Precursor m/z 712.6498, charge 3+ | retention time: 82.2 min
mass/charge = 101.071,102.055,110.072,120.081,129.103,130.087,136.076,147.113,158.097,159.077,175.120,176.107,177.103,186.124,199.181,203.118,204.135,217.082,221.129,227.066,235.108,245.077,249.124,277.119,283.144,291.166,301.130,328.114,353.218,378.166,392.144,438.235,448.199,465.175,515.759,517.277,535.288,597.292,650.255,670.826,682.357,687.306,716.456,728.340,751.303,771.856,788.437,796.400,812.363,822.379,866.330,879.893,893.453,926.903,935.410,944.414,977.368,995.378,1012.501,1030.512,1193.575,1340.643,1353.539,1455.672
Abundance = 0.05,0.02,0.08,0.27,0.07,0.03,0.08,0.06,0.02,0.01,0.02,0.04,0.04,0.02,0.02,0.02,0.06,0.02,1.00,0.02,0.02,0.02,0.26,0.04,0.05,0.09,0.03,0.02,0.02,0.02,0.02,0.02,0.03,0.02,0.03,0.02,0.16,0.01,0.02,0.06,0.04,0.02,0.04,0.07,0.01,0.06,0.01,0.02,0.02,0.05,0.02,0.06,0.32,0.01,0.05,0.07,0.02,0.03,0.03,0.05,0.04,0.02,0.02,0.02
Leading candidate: TFEDTSN[Deamidated]FYHPNFPFSGK (high, 99%)
PTMs: deamidation on N7
Formula: C100H130N22O31
Calculated mass: 2134.9272 Da
Precursor error: +0.2 ppm
Explained intensity: 86%
Protein match: Alpha-2-macroglobulin-like protein 1 (A2ML1, A8K2U0)
Measured neutral mass: 2134.928 Da
Residues whose order the peaks leave open: T1-F2
Peak annotations: 102.06: imm. E; 110.07: imm. H; 120.08: imm. F; 129.10: y1-H2O; 130.09: y1-NH3; 136.08: imm. Y; 147.11: y1; 186.12: y2-H2O; 204.14: y2; 217.08: DT internal; 221.13: a2; 227.07: ED-H2O internal; 235.11: FS internal; 245.08: ED internal; 249.12: b2; 277.12: FE internal; 291.17: y3; 301.13: YH internal; 378.17: b3; 392.14: FED internal; 438.24: y4; 448.20: FYH internal; 515.76: y9^2; 517.28: y5-H2O; 535.29: y5; 597.29: y10^2; 670.83: y11^2; 682.36: y6; 728.34: y12^2; 771.86: y13^2; 796.40: y7; 822.38: y14^2; 879.89: y15^2; 893.45: y8; 935.41: y16-H2O^2; 944.41: y16^2; 1012.50: y9-H2O; 1030.51: y9; 1193.58: y10; 1340.64: y11; 1455.67: y12

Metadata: This sample is of Homo sapiens origin. Sample conditions: material: saliva; clinical group: healthy; fraction: 3. Fragmentation = HCD.